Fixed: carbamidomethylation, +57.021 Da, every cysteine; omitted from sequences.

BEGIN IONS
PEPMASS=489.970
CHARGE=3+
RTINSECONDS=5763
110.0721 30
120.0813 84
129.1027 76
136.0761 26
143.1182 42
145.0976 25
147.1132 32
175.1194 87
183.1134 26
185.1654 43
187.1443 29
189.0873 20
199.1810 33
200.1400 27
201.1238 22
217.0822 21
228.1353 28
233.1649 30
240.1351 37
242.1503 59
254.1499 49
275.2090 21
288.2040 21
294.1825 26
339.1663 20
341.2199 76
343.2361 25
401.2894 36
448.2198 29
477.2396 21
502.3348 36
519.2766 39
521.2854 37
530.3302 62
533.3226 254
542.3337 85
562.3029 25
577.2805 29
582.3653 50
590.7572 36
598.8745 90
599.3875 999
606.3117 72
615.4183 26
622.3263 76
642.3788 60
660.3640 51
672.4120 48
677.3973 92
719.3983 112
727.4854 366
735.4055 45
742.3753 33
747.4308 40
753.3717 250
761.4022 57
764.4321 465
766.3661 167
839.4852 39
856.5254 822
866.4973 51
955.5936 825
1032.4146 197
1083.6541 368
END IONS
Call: ATVIQVEKPTLLR, probability 99%
PTMs: none
Chemical formula: C66H118N18O19
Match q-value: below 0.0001
Protein match: Putative transmembrane protein (BN1205_044930, B9QFF3)
Order not fixed by the main ion series: A1-V3
Fragment matches: 145.0976 [a2] | 175.1194 [y1] | 183.1134 [internal-TV-H2O] | 200.1400 [internal-QV-CO] | 201.1238 [internal-TV] | 228.1353 [internal-QV] | 242.1503 [internal-IQ] | 254.1499 [b3-H2O] | 288.2040 [y2] | 341.2199 [internal-VIQ] | 401.2894 [y3] | 502.3348 [y4] | 533.3226 [y9-H2O²⁺] | 542.3337 [y9²⁺] | 582.3653 [y5-NH3] | 598.8745 [y10²⁺] | 599.3875 [y5] | 727.4854 [y6] | 856.5254 [y7] | 955.5936 [y8] | 1083.6541 [y9]

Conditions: Organisms in this study: Homo sapiens and Toxoplasma gondii RH. Sample conditions: strain: RH AP2XII-1 mAID / AP2XI-2 mAID; material: infected human foreskin fibroblast cells; genotype: AP2XII-1 and AP2XI-2 conditional double knockdown (auxin-inducible degron); treatment: indole-3-acetic acid (AP2 depletion); time: 48 h; medium: DMEM with 10% fetal bovine serum. Proteolytic enzyme: trypsin. The mass spectrometer used for acquisition was Q Exactive HF.